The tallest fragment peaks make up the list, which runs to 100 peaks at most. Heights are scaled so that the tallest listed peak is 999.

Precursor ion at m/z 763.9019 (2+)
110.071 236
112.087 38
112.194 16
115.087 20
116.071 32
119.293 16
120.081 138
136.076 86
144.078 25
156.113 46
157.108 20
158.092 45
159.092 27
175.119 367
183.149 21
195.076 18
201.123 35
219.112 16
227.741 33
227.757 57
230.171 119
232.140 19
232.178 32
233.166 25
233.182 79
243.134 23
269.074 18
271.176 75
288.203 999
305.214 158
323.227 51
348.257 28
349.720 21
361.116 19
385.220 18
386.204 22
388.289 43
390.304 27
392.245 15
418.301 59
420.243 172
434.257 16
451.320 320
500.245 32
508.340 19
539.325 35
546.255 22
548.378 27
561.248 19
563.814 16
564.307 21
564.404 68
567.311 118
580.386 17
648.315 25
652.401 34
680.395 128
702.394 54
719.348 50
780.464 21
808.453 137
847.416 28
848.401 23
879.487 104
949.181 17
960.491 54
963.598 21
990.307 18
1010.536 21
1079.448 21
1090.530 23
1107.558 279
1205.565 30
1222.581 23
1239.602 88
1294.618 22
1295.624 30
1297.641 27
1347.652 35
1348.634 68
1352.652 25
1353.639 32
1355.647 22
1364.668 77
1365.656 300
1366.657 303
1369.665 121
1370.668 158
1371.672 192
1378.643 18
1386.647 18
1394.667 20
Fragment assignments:
- y1, 175.119
- y2, 288.203
- y5, 648.315
- y6, 719.348
- y7, 847.416
- y8, 960.491
- y9, 1107.558
- b1, 420.243
- b2, 567.311
- b3, 680.395
- b4, 808.453
- b5, 879.487
- b6, 1010.536
- b8, 1239.602
- y1-H2O, 157.108
- y1-NH3, 158.092
- y2-NH3, 271.176
- y3-H2O, 385.220
- y3-NH3, 386.204
- y4-NH3, 500.245
- y9-NH3, 1090.530
- b8-NH3, 1222.581
- a1, 392.245
- a3, 652.401
- MND internal, 361.116
- Imm-R-NH3, 112.087
- Imm-F, 120.081
- intact tag, 305.214
Peptide call: [TMTpro]-DFLQAMNDIR 99%
Mods: a TMTpro tag on the N-terminus; Formula: C60[13C]7H108N16[15N]2O20S; Calculated mass: 1525.7884 Da; Precursor error: +0.6 ppm; Intensity explained: 48%; Cleavages seen: 8 of 9; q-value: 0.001; Protein: ATPase family gene 2 protein homolog A (AFG2A, Q8NB90); Location: 601-610

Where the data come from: Species: Homo sapiens. Protein digestion was performed with trypsin. Fragmentation technique: HCD.